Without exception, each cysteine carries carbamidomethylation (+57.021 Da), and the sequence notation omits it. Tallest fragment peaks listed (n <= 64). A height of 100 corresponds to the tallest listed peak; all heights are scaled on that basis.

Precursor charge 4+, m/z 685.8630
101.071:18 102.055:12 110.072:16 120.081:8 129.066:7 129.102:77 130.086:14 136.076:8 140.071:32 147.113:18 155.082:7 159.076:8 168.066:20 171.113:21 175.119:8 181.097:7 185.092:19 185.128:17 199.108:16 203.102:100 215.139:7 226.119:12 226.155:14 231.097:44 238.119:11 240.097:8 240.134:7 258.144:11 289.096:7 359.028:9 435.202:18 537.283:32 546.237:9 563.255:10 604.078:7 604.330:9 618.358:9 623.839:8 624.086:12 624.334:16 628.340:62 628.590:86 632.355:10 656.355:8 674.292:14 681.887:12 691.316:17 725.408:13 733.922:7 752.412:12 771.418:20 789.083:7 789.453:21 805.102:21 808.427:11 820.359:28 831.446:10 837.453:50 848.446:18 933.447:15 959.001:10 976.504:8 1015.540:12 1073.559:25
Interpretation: TEPTGPKLEALRAEVSKLEQQCQK
Confidence: near certain, 99%
Calculated mass: 2739.4225 Da; Intensity explained: 59%; Protein's organism: Homo sapiens; Precursor neutral mass: 2739.423 Da; Order not shown by the fragments: T1-E2, P6-K7, E9-K17, C22-Q23
Ions assigned:
- 147.113: y1
- 435.202: y3
- 563.255: y4
- 691.316: y5
- 820.359: y6
- 933.447: y7
- 959.001: y16(2+)
- 1015.540: y17(2+)
- 752.412: y19(3+)
- 771.418: y20(3+)
- 805.102: y21(3+)
- 604.078: y21(4+)
- 837.453: y22(3+)
- 628.340: y22(4+)
- 231.097: b2
- 129.102: y1-H2O
- 130.086: y1-NH3
- 258.144: y2-NH3
- 546.237: y4-NH3
- 674.292: y5-NH3
- 831.446: b16-H2O(2+)
- 203.102: a2
- 101.071: imm Q
- 102.055: imm E
- 604.330: y21(4+) M+1
- 628.590: y22(4+) M+1

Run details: The sample material stems from Homo sapiens. Digestion: trypsin. MS2 fragmentation method: HCD.